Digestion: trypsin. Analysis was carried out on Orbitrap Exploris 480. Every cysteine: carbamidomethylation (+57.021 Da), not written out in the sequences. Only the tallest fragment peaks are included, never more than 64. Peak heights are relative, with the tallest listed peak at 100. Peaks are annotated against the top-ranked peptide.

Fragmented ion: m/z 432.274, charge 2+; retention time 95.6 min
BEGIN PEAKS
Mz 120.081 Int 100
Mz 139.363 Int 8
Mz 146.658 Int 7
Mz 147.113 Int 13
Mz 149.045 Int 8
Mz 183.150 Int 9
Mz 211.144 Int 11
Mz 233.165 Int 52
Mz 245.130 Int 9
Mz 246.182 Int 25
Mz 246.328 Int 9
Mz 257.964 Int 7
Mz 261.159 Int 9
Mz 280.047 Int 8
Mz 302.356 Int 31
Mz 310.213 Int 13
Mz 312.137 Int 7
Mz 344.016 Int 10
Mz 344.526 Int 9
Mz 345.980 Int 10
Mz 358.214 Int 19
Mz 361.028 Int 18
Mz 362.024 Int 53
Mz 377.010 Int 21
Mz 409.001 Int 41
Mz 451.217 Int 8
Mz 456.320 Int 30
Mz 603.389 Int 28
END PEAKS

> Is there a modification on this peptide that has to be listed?
No.

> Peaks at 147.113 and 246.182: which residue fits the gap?
The gap comes to 99.069. The residue that fits is valine (V), residue mass 99.068.

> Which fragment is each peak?
y1 +K (147.11), y2 +V (246.18), y4 +PI (456.32), y5 +F (603.39), b2 +FL (261.16), a2 (233.17), int PI-28 (183.15), int PI (211.14), int FP (245.13), int PIV (310.21), int LFP (358.21), Imm-F (120.08)

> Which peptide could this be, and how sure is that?
* FLFPIVK, fairly confident

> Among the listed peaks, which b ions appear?
b2.

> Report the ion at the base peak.
m/z 120.081 = Imm-F; the immonium ion of phenylalanine.

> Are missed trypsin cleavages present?
Zero missed sites.